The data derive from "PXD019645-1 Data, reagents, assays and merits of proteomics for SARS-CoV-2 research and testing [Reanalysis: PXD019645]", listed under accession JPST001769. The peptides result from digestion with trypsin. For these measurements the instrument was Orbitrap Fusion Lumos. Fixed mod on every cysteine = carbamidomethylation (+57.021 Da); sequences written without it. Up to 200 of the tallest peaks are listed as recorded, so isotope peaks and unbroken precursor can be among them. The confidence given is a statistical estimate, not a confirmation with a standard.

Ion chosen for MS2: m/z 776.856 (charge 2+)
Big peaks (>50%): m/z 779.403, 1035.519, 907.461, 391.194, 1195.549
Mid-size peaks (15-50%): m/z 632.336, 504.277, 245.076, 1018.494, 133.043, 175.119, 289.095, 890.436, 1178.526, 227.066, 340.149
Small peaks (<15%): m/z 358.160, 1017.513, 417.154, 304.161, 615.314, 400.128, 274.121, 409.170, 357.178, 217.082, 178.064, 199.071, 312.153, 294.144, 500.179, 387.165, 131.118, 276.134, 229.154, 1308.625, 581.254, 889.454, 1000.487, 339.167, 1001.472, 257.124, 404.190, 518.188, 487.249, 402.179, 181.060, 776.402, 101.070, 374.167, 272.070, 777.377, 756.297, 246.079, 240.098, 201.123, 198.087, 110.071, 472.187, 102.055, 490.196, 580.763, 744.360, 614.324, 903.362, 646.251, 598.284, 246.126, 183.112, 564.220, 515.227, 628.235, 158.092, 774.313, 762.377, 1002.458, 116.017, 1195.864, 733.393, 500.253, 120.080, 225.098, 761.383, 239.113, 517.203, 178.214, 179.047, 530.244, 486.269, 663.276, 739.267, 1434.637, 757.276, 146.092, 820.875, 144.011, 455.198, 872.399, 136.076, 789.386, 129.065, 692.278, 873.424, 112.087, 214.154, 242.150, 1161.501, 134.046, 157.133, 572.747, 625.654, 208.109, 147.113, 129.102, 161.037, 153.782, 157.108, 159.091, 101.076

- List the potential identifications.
  #1 EDLCQQFQLSER	0.99

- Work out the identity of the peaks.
  779.403 = y6; 1035.519 = y8; 907.461 = y7; 391.194 = y3; 1195.549 = y9; 632.336 = y5; 504.277 = y4; 245.076 = b2; 1018.494 = y8-NH3; 133.043 = imm C(cam); 175.119 = y1; 289.095 = internal CQ; 890.436 = y7-NH3; 1178.526 = y9-NH3; 227.066 = b2-H2O; 340.149 = b3-H2O; 358.160 = b3; 1017.513 = y8-H2O; 417.154 = internal CQQ; 304.161 = y2; 615.314 = y5-NH3; 274.121 = internal LC; 217.082 = a2; 500.179 = b4-H2O; 276.134 = internal QF; 1308.625 = y10; 889.454 = y7-H2O; 257.124 = internal QQ; 404.190 = internal QQF; 518.188 = b4; 487.249 = y4-NH3; 402.179 = internal LCQ; 101.070 = imm Q; 374.167 = y3-NH3; 756.297 = b6-H2O; 246.079 = b2 isotope; 201.123 = internal LS; 102.055 = a1; 490.196 = a4; 614.324 = y5-H2O; 903.362 = b7-H2O; 646.251 = b5; 598.284 = y9++; 246.126 = internal LC-CO; 183.112 = internal LS-H2O; 564.220 = internal CQQF; 628.235 = b5-H2O; 158.092 = y1-NH3; 774.313 = b6; 762.377 = y6-NH3; 120.080 = imm F; 517.203 = internal DLCQ; 486.269 = y4-H2O; 757.276 = b6-NH3; 112.087 = imm R-NH3; 214.154 = internal QL-CO; 242.150 = internal QL; 134.046 = imm C(cam) isotope; 157.108 = y1-H2O

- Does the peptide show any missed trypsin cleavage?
  None.

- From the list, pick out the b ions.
  b2, b3, b4, b5 and b6.

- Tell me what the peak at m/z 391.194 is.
  That's y3 at m/z 391.194, in other words the last 3 residues (SER), charge 1+.

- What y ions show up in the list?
  y1, y2, y3, y4, y5, y6, y7, y8, y9 and y10.